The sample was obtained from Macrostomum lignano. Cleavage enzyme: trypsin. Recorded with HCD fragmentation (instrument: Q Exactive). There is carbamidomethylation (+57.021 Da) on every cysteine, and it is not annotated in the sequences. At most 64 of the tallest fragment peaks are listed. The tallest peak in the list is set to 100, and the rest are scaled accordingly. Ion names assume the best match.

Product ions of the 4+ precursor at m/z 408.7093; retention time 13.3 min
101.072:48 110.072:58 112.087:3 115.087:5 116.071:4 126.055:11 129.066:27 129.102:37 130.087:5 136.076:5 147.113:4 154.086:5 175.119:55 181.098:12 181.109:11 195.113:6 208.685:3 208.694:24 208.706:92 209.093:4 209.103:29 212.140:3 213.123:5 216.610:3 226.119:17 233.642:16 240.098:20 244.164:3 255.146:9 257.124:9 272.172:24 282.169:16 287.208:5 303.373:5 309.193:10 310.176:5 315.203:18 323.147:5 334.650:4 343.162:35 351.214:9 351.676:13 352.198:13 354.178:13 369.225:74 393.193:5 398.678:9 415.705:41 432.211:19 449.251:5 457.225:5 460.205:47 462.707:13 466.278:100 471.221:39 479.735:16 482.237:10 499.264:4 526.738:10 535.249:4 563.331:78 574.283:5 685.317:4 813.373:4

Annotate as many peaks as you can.
y1 +R: 175.119
y2 +P: 272.172
y3 +P: 369.225
y4 +P: 466.278
y4 2+: 233.642
y5 +P: 563.331
y5 2+: 282.169
b2 +HA: 209.103
b4 +GG: 323.147
b5 +H: 460.205
b7 +PQ: 685.317
b7 2+: 343.162
b8 +Q: 813.373
b9 2+ +Q: 471.221
b10 2+ +Q: 535.249
y2-NH3: 255.146
y3-H2O: 351.214
y3-NH3: 352.198
y4-NH3: 449.251
b7-NH3 2+: 334.650
b8-NH3 2+: 398.678
b9-NH3 2+: 462.707
b10-NH3 2+: 526.738
a2: 181.109
a5: 432.211
internal AG: 129.066
internal PP: 195.113
internal PQ: 226.119
internal QQ: 257.124
internal PQQ: 354.178
internal PQQQ: 482.237
imm. Q: 101.072
imm. H: 110.072
imm. R-NH3: 112.087

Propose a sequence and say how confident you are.
HAGGHPQQQQPPPPR
Match probability: 99%
Competing matches: nothing close